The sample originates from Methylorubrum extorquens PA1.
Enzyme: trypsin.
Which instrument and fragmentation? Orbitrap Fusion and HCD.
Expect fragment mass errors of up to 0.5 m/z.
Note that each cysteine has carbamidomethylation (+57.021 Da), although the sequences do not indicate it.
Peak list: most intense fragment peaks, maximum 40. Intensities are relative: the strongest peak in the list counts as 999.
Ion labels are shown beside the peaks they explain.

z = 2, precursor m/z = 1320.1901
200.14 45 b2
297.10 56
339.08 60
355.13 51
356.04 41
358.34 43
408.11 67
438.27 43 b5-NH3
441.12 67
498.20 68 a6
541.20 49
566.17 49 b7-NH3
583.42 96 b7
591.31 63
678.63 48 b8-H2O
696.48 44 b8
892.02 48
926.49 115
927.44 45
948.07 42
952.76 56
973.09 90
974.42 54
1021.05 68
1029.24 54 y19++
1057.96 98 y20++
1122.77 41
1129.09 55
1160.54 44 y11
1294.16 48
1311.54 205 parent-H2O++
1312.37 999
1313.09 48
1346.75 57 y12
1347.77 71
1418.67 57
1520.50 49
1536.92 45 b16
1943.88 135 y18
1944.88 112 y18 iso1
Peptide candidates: {"QAAIAAGIPEKATAWGLNQVCGSGLR": "fairly high"}
PTMs: only the fixed ones; Formula: C114H187N35O35S; Mass error: +0.3 ppm; Observed mass: 2638.366 Da; Stretches of unproven order: Q1-A2, A3-A6, P9-A14, L17-R26